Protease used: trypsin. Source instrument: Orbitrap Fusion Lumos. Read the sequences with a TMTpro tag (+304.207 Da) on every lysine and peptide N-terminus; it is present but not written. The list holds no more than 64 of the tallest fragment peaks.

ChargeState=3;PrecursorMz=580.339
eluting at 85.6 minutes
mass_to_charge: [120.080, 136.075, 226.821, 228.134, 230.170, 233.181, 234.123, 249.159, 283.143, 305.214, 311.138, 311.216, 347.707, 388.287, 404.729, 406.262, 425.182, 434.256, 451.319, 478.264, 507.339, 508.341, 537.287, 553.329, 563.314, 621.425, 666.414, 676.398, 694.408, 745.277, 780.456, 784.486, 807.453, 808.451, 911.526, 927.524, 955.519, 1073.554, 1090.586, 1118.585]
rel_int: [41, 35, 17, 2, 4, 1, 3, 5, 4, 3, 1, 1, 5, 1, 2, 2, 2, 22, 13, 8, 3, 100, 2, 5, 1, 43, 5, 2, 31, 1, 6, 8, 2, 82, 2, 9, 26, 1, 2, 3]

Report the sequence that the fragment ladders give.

Given a precursor m/z of 580.339 and a charge of 3+, the neutral mass equals 1737.995 Da.

The y series is read from the C-terminus and starts from water plus a proton (19.018):
y1 451.319: +432.301 = K(+304.21)
y2 508.341: +57.022 = G
y3 621.425: +113.084 = L/I
y4 784.486: +163.061 = Y
How far from the last y ion to MH+? 954.52 = residues left unassigned

b ions, from the N-terminus, starting at a proton (1.007):
b1 434.256: +433.249 = E with the terminal +304.21
b3 694.408: +260.152 = a gap that may be F + L/I (this step gives no order)
b4 808.451: +114.043 = N
b5 955.519: +147.068 = F
b6 1118.585: +163.066 = Y
Subtracting water and the last b ion from MH+: 602.41 = residues left unassigned

So far the sequence reads E<gap 260.152>NFYLGK, with masses in place of the unread parts. Read L as L or I.

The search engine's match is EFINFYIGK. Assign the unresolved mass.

260.152 = FI (calculated 260.152)
Its calculated mass is 1737.995 Da, and the precursor gives 1737.995.

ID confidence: very strong
Fragment matches:
120.08	Imm-F
136.08	Imm-Y
228.13	internal IN
283.14	internal FY-CO
305.21	whole tag
311.14	internal FY
311.22	y3 2+
406.26	a1
425.18	internal NFY
434.26	b1
451.32	y1
508.34	y2
553.33	a2
563.31	b2-H2O
621.43	y3
666.41	a3
676.40	b3-H2O
694.41	b3
780.46	a4
784.49	y4
808.45	b4
927.52	a5
955.52	b5
1090.59	a6
1118.59	b6